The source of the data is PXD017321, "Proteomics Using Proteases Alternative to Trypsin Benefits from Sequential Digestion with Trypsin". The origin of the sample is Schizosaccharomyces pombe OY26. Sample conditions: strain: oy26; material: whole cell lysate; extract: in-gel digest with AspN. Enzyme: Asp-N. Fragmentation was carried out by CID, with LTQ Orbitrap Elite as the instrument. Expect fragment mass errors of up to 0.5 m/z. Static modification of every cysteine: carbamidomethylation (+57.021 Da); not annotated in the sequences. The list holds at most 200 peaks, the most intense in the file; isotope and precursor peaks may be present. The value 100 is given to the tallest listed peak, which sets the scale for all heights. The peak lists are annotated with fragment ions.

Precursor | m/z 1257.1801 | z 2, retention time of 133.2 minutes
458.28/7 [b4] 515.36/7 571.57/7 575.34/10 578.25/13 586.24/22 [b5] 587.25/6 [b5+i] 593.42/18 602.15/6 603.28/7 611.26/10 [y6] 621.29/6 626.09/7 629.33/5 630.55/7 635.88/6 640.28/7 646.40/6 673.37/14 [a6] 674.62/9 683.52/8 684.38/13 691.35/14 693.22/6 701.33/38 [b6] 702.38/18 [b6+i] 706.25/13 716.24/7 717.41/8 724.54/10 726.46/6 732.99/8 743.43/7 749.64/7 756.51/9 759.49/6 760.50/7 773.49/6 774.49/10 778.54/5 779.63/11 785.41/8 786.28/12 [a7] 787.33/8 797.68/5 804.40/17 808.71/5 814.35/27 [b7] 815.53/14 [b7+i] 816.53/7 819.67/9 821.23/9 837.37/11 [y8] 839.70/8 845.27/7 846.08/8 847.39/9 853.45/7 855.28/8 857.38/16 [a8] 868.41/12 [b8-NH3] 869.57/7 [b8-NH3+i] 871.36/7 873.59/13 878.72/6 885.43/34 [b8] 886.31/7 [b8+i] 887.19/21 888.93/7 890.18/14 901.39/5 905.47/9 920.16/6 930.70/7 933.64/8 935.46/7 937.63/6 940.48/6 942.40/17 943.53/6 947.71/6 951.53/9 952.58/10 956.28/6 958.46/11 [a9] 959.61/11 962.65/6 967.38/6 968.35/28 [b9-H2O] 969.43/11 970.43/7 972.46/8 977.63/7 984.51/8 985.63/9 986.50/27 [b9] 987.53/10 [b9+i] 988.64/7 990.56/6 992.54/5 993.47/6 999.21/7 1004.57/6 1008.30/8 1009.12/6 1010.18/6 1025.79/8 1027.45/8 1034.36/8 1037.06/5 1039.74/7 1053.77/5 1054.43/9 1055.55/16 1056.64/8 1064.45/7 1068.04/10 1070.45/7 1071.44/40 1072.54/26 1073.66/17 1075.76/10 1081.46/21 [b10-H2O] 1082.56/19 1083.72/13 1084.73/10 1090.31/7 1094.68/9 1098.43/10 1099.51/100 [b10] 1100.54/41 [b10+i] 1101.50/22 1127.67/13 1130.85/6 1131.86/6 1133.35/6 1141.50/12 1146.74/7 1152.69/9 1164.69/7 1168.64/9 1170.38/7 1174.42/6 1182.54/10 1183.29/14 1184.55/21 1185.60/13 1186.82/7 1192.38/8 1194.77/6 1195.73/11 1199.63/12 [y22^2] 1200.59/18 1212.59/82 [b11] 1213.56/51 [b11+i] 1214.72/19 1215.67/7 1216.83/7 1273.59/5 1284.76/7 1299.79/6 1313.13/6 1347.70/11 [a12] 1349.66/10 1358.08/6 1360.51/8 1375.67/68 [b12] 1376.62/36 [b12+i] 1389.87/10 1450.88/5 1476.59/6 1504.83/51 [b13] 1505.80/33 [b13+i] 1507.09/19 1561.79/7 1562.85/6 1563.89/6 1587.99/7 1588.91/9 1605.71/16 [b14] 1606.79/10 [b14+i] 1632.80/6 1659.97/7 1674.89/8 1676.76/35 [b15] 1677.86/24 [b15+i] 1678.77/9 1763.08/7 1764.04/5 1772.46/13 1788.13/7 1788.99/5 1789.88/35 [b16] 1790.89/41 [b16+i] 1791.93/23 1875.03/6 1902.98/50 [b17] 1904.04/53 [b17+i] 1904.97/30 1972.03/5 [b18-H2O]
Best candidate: DRSVKDLATILYETALLSSGFTL
Match confidence: near certain
Runners-up: n/a
Calculated mass: 2512.3425 Da
Mass error: +1.3 ppm
Intensity explained: 43%
Cleavages seen: 15 of 22
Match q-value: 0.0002
From protein: Heat shock protein 90 homolog (swo1, P41887)
Order not fixed by the main ion series: R2-V4, S18-L23